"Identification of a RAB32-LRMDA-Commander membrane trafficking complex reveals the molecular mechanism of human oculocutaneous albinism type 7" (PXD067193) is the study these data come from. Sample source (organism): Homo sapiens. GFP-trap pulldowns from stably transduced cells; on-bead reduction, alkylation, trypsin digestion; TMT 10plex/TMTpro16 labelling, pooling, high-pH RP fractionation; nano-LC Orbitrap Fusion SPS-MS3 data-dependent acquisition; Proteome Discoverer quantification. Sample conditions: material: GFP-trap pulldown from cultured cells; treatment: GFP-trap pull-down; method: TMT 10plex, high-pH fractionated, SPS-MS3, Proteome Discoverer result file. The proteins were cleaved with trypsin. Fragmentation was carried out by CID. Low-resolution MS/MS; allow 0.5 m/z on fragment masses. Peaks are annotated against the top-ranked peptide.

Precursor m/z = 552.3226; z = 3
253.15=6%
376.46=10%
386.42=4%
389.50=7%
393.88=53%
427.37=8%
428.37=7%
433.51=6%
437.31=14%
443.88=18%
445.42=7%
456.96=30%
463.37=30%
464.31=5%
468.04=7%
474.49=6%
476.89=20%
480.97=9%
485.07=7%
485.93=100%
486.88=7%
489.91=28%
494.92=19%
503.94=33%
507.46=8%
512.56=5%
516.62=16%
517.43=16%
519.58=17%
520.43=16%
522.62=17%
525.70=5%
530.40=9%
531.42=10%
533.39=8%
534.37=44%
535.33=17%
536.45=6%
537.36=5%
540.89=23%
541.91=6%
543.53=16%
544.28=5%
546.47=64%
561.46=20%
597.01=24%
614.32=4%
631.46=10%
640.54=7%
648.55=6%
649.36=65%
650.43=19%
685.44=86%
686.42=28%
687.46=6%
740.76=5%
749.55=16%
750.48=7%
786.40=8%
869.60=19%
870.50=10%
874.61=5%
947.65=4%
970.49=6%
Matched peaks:
463.37	y(2) +SK[+229.1629]
534.37	y(3) +A
649.36	y(4) +D
786.40	y(5) +H
393.88	y(5)++
437.31	y(6)++ +S
970.49	y(7) +P
485.93	y(7)++
519.58	y(10)+++ +K[+229.1629]VE
685.44	b(4)
869.60	b(6) +PS
503.94	b(7)++ +H
561.46	b(8)++ +D
597.01	b(9)++ +A
640.54	b(10)++ +S
476.89	y(7)-H2O++
494.92	b(7)-H2O++
631.46	b(10)-H2O++ or y(4)-H2O
546.47	precursor-H2O+++
464.31	y(2) isotope
535.33	y(3) isotope
650.43	y(4) isotope
686.42	b(4) isotope
870.50	b(6) isotope
Likeliest peptide: VK[+229.1629]VEPSHDASK[+229.1629]
Conf.: 0.99
Mods: a TMT 6/10/11-plex tag on K2 and a TMT 6/10/11-plex tag on K11
Theoretical neutral mass: 1653.9456 Da
Mass error: +0.2 ppm
Share of listed intensity explained: 65%
Bonds covered: 8 of 10
Source protein: Filamin-A (FLNA, P21333)
Location: 864-874
Residues whose order the peaks leave open: K2-E4